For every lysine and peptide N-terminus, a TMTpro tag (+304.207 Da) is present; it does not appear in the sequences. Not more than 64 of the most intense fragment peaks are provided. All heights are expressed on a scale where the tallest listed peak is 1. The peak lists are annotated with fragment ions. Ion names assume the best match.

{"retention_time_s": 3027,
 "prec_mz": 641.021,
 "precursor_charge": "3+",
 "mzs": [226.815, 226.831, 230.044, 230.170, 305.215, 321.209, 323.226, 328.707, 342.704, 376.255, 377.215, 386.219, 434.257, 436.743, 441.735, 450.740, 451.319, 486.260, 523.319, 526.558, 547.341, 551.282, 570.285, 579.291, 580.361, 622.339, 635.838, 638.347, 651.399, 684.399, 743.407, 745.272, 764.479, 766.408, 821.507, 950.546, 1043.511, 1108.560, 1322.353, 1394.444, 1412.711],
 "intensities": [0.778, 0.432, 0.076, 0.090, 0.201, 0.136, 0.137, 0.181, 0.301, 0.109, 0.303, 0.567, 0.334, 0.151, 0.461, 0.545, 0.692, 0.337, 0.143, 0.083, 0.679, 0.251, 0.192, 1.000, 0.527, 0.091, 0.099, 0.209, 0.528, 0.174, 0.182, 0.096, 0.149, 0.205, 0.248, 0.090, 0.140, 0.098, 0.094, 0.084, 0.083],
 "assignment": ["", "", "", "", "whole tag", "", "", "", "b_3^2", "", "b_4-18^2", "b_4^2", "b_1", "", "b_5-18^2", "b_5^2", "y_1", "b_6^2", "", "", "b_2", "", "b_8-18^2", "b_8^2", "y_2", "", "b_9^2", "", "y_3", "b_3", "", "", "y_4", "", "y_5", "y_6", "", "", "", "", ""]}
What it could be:
1. ELHSEAEGLAEK (confidence 99%)
Molecular formula: C71[13C]14H139N17[15N]4O28 | Monoisotopic mass: 1920.0450 Da | Backbone bonds with an ion: 11 of 11 | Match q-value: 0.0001 | Protein: GAF domain-containing protein (Bd3517, Q6MHM4) | Stretches of unproven order: none

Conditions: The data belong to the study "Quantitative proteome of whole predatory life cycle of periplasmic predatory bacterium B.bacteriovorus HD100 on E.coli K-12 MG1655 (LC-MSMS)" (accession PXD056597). Source species: Bdellovibrio bacteriovorus HD100. The sample: strain: HD100 and K-12 MG1655; material: cell pellet; genotype: wild type; medium: Ca/HEPES buffer. Cleavage enzyme: trypsin. Tandem mass spectra were obtained on Orbitrap Fusion Lumos.